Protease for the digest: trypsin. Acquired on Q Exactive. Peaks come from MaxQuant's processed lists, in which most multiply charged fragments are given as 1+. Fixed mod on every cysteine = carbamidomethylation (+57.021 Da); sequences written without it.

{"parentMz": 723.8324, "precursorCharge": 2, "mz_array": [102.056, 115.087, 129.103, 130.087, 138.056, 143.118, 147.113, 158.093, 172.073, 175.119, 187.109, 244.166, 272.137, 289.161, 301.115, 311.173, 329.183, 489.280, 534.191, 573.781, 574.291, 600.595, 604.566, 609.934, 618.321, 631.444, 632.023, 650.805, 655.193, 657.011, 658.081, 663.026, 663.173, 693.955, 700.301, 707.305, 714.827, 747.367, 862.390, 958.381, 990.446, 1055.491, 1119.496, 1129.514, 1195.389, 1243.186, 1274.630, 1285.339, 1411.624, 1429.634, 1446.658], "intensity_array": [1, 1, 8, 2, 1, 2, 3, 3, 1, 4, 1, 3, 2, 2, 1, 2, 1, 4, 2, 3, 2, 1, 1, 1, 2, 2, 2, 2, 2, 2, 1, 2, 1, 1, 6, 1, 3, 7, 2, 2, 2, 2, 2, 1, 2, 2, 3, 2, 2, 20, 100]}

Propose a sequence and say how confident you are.
NGERQDEESLGGR
Assignment confidence: 0.99
Close rivals: none in contention

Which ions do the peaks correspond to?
{"imm E": 102.056, "y1-NH3": 158.093, "b2": 172.073, "y1": 175.119, "y3-NH3": 272.137, "y3": 289.161, "b3": 301.115, "y5": 489.280, "y10++": 573.781, "y6": 618.321, "b6": 700.301, "parent-H2O++": 714.827, "y7": 747.367, "y8": 862.390, "b8": 958.381, "y9": 990.446, "y10-NH3": 1129.514, "parent": 1446.658}